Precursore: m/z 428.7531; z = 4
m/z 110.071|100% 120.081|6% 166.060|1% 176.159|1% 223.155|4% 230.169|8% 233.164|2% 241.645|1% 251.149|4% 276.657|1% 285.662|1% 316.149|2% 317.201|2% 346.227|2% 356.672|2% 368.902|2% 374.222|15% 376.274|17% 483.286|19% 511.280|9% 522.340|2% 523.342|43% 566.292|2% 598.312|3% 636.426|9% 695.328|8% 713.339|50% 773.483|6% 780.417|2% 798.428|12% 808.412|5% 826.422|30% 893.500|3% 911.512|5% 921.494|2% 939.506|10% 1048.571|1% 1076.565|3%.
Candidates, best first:
1) (tmt)-SGHSDLIHIFK(tmt) - secure, 99%
PTMs: a TMT 6/10/11-plex tag on the N-terminus and a TMT 6/10/11-plex tag on K11
Molecular formula: C73[13C]8H128N18[15N]2O20
Error: +0.6 ppm
Intensity explained: 95%
Backbone bonds with an ion: 10 of 10
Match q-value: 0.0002
Protein match: Deoxynucleoside triphosphate triphosphohydrolase SAMHD1 (NEMVEDRAFT_v1g21542, A7SLH4)
Residues: 13-23
Neutral mass: 1710.983 Da
Annotated peaks: 376.27 [y1], 523.34 [y2], 636.43 [y3], 773.48 [y4], 317.20 [b1], 374.22 [b2], 511.28 [b3], 598.31 [b4], 713.34 [b5], 826.42 [b6], 939.51 [b7], 1076.57 [b8], 695.33 [b5-H2O], 808.41 [b6-H2O], 921.49 [b7-H2O], 346.23 [a2], 483.29 [a3], 798.43 [a6], 911.51 [a7], 1048.57 [a8], 223.16 [internal-IH-CO], 251.15 [internal-IH], 316.15 [internal-SDL], 110.07 [imm(H)], 120.08 [imm(F)], 230.17 [cleaved tag]

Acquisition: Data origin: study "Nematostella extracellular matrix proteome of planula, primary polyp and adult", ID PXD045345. Organism(s): Nematostella vectensis. The sample: material: decellularized mesoglea (extracellular matrix). Proteolysis was carried out with trypsin. Recorded on Q Exactive.